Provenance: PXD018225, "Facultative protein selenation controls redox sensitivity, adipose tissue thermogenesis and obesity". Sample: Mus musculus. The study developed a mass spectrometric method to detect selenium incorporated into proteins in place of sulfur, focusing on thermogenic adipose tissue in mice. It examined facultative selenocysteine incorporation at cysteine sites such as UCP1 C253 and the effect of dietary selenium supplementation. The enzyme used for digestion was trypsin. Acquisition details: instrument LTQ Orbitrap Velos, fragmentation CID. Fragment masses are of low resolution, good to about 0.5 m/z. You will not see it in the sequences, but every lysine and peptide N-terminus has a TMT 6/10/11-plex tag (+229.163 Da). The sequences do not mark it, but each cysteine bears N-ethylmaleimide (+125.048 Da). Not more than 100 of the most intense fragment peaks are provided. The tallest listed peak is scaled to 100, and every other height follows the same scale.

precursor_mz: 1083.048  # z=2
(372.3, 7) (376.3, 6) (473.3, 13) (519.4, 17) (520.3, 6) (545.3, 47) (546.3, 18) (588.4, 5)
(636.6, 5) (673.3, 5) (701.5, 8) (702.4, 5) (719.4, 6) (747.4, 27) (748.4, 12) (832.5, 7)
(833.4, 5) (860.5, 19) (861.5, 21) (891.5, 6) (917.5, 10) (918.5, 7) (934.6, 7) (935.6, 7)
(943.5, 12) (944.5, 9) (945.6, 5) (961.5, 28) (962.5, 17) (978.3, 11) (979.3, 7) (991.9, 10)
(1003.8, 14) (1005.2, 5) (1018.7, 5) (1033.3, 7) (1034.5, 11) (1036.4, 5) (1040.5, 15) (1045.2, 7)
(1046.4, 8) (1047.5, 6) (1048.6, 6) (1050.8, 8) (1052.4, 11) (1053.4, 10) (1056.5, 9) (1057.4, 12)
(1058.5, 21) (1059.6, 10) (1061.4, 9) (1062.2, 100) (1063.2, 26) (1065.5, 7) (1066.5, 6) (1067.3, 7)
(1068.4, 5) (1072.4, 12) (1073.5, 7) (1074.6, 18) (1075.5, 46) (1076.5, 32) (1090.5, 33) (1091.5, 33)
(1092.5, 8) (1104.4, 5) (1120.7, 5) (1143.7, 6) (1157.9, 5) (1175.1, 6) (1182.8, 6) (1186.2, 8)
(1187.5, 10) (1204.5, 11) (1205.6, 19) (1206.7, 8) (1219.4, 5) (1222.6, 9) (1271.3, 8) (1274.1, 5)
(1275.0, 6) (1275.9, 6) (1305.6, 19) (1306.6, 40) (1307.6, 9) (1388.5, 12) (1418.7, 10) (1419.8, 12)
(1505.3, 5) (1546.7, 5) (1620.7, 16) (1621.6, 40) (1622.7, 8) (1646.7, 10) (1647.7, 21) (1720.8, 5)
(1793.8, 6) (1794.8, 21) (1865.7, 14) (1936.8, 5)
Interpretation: AAFCLTEPSSGSDVASIR
Probability correct: 99%
Molecular formula: C90[13C]4H150N23[15N]O32S | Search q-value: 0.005 | Protein: Very long-chain specific acyl-CoA dehydrogenase, mitochondrial (Acadvl, P50544) | Protein positions: 213-230 | Protein's organism: Mus musculus | Observed mass: 2164.081 Da | Termini: one end was not made by the enzyme | Order not fixed by the main ion series: A1-A2, P8-S9, S10-D13, V14-R18
Assignments:
372.3 → b2
519.4 → b3
520.3 → b3 isotope
545.3 → y5
546.3 → y5 isotope
719.4 → a4
747.4 → b4 or y7
832.5 → a5
860.5 → b5
891.5 → y9
943.5 → b6-H2O
944.5 → b6-H2O isotope
961.5 → b6
962.5 → b6 isotope
1058.5 → y11-NH3
1059.6 → y11-NH3 isotope
1072.4 → b7-H2O
1075.5 → y11
1076.5 → y11 isotope
1090.5 → b7
1187.5 → b8 or y12-NH3
1204.5 → y12
1305.6 → y13
1418.7 → y14
1620.7 → b13
1646.7 → y15
1793.8 → y16